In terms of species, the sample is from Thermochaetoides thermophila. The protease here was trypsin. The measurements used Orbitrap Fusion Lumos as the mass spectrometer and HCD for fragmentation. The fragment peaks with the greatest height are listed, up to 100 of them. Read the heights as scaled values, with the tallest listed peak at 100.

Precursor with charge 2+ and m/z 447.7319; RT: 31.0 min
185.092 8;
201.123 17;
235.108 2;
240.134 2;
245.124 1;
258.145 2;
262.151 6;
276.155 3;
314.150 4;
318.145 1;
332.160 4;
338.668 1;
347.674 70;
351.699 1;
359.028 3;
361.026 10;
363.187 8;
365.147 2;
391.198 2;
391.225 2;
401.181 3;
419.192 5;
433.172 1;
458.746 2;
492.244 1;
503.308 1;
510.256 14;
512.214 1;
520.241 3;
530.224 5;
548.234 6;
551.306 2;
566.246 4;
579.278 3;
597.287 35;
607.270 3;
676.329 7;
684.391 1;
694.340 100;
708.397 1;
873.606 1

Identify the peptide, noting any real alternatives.
#1 SLPSFSEK | 0.99

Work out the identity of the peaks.
276.155: y2, 363.187: y3, 510.256: y4, 597.287: y5, 694.340: y6, 347.674: y6++, 201.123: b2, 258.145: y2-H2O, 492.244: y4-H2O, 579.278: y5-H2O, 676.329: y6-H2O, 338.668: y6-H2O++, 185.092: internal PS, 235.108: internal SF, 314.150: internal PSF-H2O, 332.160: internal PSF, 419.192: internal PSFS, 548.234: internal PSFSE